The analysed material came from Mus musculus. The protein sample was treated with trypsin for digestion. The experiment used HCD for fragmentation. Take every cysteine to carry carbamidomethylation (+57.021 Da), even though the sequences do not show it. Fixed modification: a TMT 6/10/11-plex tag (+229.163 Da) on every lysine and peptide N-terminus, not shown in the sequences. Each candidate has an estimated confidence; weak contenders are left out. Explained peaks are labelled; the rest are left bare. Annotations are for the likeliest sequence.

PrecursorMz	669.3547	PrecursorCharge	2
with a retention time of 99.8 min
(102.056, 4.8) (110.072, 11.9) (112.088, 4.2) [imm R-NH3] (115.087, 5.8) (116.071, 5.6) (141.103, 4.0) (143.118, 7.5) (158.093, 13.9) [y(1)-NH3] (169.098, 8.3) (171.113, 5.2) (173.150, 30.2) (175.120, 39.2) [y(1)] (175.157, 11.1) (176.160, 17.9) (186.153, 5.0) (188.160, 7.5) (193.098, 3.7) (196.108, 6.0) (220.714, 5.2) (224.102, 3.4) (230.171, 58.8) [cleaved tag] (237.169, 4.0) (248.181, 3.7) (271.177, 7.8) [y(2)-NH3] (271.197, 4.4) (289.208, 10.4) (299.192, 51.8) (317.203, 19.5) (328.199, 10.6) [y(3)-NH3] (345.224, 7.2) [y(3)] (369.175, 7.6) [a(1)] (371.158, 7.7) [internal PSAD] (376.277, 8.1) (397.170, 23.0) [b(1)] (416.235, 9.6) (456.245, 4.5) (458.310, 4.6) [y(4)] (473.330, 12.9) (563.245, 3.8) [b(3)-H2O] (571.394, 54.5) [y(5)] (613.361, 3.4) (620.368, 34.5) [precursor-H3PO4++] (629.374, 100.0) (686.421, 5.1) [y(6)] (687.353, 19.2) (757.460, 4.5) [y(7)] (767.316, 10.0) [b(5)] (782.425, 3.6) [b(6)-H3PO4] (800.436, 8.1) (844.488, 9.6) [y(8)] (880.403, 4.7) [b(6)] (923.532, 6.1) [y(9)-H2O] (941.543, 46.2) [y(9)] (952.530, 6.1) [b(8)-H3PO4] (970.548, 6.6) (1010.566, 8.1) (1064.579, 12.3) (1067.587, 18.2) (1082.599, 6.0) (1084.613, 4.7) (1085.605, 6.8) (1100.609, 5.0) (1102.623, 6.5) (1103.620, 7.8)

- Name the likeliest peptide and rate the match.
  - S[Phospho]PSADLLGLR: 99%

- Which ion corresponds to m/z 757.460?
  m/z 757.460 is identified as y(7), representing the last 7 residues (ADLLGLR), charge 1+.

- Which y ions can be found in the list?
  y1, y3, y4, y5, y6, y7, y8 and y9.

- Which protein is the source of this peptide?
  AP-2 complex subunit alpha-1 (Ap2a1, P17426), residues 655 to 664.

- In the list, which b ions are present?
  b1, b5 and b6.